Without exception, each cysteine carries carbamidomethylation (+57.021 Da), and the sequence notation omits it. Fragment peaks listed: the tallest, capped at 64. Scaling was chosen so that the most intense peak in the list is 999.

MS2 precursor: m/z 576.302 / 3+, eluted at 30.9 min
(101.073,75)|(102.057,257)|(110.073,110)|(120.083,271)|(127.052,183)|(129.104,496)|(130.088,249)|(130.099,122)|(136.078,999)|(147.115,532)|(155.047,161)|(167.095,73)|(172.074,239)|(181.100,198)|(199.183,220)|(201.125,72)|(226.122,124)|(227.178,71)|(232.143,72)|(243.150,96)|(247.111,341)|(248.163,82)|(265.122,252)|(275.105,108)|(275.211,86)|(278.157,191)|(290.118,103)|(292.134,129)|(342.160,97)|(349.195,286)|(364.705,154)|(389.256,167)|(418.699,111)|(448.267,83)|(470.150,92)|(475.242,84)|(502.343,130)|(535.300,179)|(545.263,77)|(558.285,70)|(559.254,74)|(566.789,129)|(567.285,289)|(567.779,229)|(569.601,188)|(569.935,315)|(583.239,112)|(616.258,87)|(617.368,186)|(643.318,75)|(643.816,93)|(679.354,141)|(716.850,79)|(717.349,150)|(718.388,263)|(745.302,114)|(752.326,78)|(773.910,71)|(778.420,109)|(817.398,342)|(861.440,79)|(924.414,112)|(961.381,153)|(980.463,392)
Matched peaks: 101.073 [imm Q]; 110.073 [imm H]; 129.104 [y1-H2O]; 130.088 [y1-NH3]; 136.078 [imm Y]; 147.115 [y1]; 248.163 [y2]; 275.105 [b2-NH3]; 292.134 [b2]; 418.699 [b7^2]; 475.242 [b8^2]; 679.354 [y7]; 718.388 [y14^2]; 773.910 [y15-NH3^2]; 778.420 [y8]
Candidates, best first:
* YQAAHHQLVASAMATK - probable, 90%
Chemical formula: C75H119N23O22S; Calculated mass: 1725.8621 Da; Share of listed intensity explained: 31%; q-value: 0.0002; Protein: 6-phospho-beta-glucosidase (RAK27_03110, A0AAW9K2G9); Precursor neutral mass: 1725.884 Da

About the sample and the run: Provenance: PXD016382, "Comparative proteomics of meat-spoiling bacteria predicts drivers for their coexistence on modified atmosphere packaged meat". Proteins were cut into peptides with trypsin. The instrument in this experiment was Q Exactive HF-X; ions were fragmented by HCD.